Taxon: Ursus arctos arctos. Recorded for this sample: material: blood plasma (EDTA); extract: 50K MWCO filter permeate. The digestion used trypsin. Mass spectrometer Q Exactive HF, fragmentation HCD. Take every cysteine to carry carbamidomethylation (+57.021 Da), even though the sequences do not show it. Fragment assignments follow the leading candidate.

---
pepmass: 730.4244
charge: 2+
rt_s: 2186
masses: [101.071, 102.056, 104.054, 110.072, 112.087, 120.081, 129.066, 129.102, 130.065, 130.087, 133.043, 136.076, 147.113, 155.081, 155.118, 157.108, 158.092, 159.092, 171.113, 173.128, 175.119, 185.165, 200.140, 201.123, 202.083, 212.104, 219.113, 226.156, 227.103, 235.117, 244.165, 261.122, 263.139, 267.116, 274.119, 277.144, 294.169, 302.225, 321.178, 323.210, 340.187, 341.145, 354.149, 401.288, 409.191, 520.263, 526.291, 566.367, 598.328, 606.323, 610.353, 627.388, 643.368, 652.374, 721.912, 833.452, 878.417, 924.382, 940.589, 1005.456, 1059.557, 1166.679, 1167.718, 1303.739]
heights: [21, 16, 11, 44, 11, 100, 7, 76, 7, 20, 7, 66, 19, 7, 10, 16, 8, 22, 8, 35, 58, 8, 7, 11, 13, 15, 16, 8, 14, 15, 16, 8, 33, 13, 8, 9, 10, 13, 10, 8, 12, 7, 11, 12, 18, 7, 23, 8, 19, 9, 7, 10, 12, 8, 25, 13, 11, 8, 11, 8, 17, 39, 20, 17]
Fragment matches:
* 175.119 = y1
* 401.288 = y3
* 627.388 = y5
* 940.589 = y8
* 1166.679 = y10
* 1303.739 = y11
* 652.374 = y11^2+
* 294.169 = b2
* 520.263 = b4
* 1059.557 = b9
* 643.368 = b11^2+
* 157.108 = y1-18
* 158.092 = y1-17
* 610.353 = y5-17
* 277.144 = b2-17
* 721.912 = parent-17^2+
* 340.187 = PEL internal
* 102.056 = immonium E
* 110.072 = immonium H
* 112.087 = immonium R-17
Candidate sequences:
1. RHPELSIPELLR - almost certain
Mods: none | Elemental formula: C65H110N20O18 | Monoisotopic mass: 1458.8307 Da | Bonds covered: 6 of 11 | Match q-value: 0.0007 | Neutral mass: 1458.834 Da | Order not shown by the fragments: P3-E4, L5-I7, P8-E9